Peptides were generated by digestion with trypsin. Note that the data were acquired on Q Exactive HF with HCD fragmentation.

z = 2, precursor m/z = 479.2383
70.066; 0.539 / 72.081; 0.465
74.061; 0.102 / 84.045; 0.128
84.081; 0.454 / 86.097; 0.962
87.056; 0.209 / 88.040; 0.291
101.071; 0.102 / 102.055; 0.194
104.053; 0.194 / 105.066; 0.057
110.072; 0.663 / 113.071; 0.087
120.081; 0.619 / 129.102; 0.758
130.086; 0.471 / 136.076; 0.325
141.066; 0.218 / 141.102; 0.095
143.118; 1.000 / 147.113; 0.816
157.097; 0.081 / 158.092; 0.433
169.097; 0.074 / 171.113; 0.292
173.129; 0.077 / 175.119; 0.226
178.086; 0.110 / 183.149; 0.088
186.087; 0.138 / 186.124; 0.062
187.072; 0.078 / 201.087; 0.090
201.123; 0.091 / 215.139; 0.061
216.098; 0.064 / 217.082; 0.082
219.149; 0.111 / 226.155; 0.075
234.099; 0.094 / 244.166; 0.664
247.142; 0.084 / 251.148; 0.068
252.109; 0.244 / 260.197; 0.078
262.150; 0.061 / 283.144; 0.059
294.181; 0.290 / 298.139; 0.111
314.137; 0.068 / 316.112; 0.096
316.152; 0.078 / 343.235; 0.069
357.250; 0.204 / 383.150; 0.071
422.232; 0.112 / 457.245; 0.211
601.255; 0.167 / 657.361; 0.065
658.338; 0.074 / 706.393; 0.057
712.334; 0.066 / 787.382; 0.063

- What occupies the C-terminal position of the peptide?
  Lysine (K).

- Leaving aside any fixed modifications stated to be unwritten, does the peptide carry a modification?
  Negative.

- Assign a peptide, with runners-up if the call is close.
  NADTVYFK
Match probability: 98%

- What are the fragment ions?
  72.08,Imm-V
74.06,Imm-T
84.08,Imm-K-NH3
87.06,a1+
88.04,Imm-D
120.08,Imm-F
129.10,y1-H2O+
130.09,y1-NH3+
136.08,Imm-Y
147.11,y1+
158.09,a2+
186.09,b2+
294.18,y2+
298.14,int(DTV-H2O)
316.15,int(DTV)
457.25,y3+
657.36,y5+
Probable co-eluting peptide: GGHMFAPLK, 2+, precursor 479.25. Ions: b3+ 252.11, y2+ 260.20, y3+ 357.25, b4+ 383.15, b6+ 601.26, y6+ 706.39